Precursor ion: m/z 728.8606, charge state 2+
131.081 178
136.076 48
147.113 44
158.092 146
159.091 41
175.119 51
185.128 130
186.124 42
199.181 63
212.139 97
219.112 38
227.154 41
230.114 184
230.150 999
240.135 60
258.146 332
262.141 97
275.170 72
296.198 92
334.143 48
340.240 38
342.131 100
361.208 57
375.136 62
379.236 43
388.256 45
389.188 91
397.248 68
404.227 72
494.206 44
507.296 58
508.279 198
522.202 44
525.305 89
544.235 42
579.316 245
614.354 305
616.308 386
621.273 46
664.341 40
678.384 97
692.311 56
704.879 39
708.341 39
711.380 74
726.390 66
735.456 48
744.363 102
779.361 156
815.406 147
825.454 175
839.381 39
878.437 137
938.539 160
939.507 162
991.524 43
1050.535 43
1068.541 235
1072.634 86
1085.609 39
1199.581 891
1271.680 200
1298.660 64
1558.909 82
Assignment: [+57.0215]-TVMENFVAFVDK (more likely than not, 80%); alternatively none of these (less likely, 20%)
Measured neutral mass: 1455.707 Da
Ions assigned: a1 at 131.081 | y1 at 147.113 | int. AF at 219.112 | a2 at 230.150 | b2-H2O at 240.135 | b2 at 258.146 | y2 at 262.141 | y3 at 361.208 | int. MEN at 375.136 | b3 at 389.188 | y7-H2O²⁺ at 404.227 | y4 at 508.279 | int. MENF at 522.202 | y5 at 579.316 | y6 at 678.384 | y7 at 825.454 | y8 at 939.507 | y9-H2O at 1050.535 | y9 at 1068.541 | y10 at 1199.581 | y11 at 1298.660

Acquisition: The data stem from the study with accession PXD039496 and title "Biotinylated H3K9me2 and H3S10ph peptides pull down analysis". Organism of origin: Mus musculus. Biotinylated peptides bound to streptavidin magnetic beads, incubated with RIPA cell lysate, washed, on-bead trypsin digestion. Sample conditions: strain: EGFP-SSC cell line; material: spermatogonial stem cell lysate; treatment: H3S10ph peptide bait; time: 48 h differentiation co-culture; extract: biotin-streptavidin peptide pull-down, on-bead digest. The digest was prepared with trypsin. These spectra were measured on Orbitrap Fusion Lumos. The software merged each recognised isotope cluster into one peak at charge 1.